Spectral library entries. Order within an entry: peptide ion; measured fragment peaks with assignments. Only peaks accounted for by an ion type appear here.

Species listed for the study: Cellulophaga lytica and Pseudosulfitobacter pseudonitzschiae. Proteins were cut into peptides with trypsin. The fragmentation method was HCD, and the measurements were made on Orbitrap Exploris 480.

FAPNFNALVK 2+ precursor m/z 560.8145
120.081 41 imm(F)
129.102 6 y1-H2O
130.086 4 y1-NH3
147.113 15 y1
191.118 29 a2
212.103 14 PN internal
219.113 12 b2
246.182 7 y2
359.174 5 PNF internal
443.246 17 y8-NH3^2
451.759 100 y8^2
544.251 10 PNFNA internal
544.347 7 y5
657.337 10 PNFNAL internal
691.414 26 y6
788.428 5 y7-NH3
805.458 39 y7
902.511 39 y8
Estimated confidence: high

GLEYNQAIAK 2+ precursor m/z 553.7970
102.055 15 imm(E)
129.102 17 y1-H2O
136.076 12 imm(Y)
143.118 100 a2
147.112 10 y1
171.113 45 b2
218.150 25 y2
243.110 4 NQ internal
300.155 11 b3
314.145 8 NQA internal
331.234 10 y3
402.273 15 y4
406.174 6 YNQ internal
427.234 5 NQAI internal
477.210 9 YNQA internal
530.333 9 y5
644.375 36 y6
807.438 55 y7
871.438 5 b8-H2O
918.465 9 y8-H2O
936.479 45 y8
Estimated confidence: high

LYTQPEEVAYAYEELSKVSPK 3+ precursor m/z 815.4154
101.071 9 imm(Q)
136.076 56 imm(Y)
227.103 11 PE internal
230.114 23 TQ internal
244.166 17 y2
249.160 58 a2
277.155 39 b2
331.198 16 y3
356.146 23 PEE internal
360.192 8 b3-H2O
378.202 13 b3
455.213 18 PEEV internal
488.250 10 b4-H2O
526.250 15 PEEVA internal
645.393 12 y6
742.885 7 y13^2
887.520 10 y8
969.989 100 y17^2
1016.562 16 y9
1025.022 8 y18-H2O^2
1025.510 17 y18-NH3^2
1084.551 10 y19^2
1179.627 23 y10
1250.662 27 y11
1413.732 17 y12
1484.763 16 y13
Estimated confidence: high

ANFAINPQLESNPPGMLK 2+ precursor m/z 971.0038
120.081 7 imm(F)
186.087 28 b2
219.113 6 FA internal
226.119 6 PQ internal
262.119 6 NF internal
299.171 6 AIN internal
333.156 66 b3
376.197 7 a4
387.167 15 b4-NH3
404.193 60 b4
446.240 8 NFAI internal
468.249 6 PQLE internal
489.283 7 a5
500.250 7 b5-NH3
517.278 16 b5
545.312 9 y5
614.294 9 b6-NH3
631.319 9 b6
642.365 100 y6
655.842 14 y12^2
669.318 7 PQLESN internal
756.410 9 y7
843.441 16 y8
1085.565 15 y10
1213.627 5 y11
1293.651 5 y12-NH3
1310.678 92 y12
1424.725 35 y13
1537.811 8 y14
Estimated confidence: high